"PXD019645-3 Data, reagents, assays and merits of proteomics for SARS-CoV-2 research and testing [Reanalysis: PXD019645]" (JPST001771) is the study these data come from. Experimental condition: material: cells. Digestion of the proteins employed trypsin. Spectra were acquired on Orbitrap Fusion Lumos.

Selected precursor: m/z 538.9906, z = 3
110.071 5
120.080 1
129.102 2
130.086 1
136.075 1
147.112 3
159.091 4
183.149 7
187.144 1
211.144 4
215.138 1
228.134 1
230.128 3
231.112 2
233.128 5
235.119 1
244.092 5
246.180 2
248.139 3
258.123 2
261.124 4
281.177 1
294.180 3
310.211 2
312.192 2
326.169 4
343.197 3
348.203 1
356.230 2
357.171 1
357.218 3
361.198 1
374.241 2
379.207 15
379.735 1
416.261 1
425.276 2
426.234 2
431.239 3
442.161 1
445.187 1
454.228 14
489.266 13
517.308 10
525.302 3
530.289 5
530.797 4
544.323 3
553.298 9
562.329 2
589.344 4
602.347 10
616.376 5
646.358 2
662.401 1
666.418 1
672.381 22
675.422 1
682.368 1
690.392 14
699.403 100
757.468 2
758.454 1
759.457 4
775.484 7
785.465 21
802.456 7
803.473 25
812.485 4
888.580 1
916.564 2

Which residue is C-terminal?
Residue: lysine (K).

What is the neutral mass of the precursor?
1613.950 Da, calculated as (m/z − 1.00728) × 3.

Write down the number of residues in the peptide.
Residues: 14.

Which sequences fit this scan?
  LQHPLTILPIDQVK | 0.99

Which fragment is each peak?
y1 +K 147.112, y2 +V 246.180, y3 +Q 374.241, y4 +D 489.266, y5 +I 602.347, y6 +P 699.403, y7 +L 812.485, b3 +LQH 379.207, b5 +PL 589.344, b6 +T 690.392, b7 +I 803.473, b8 +L 916.564, y1-H2O 129.102, y1-NH3 130.086, y3-H2O 356.230, y6-NH3 682.368, b3-H2O 361.198, b6-H2O 672.381, b7-H2O 785.465, a6 662.401, a7 775.484, int PL-CO 183.149, int LT-CO 187.144, int PL 211.144, int LT 215.138, int QV 228.134, int HP 235.119, int DQ 244.092, int PLT-H2O 294.180, int PLT 312.192, int PID 326.169, int HPL 348.203, int PLTI 425.276, int PIDQ 454.228, int PIDQV 553.298, Imm-H 110.071
Likely interfering peptide: QFWVTQLR/2 at m/z 539.30, with y3 416.261, y4 517.308, y5 616.376, y6 802.456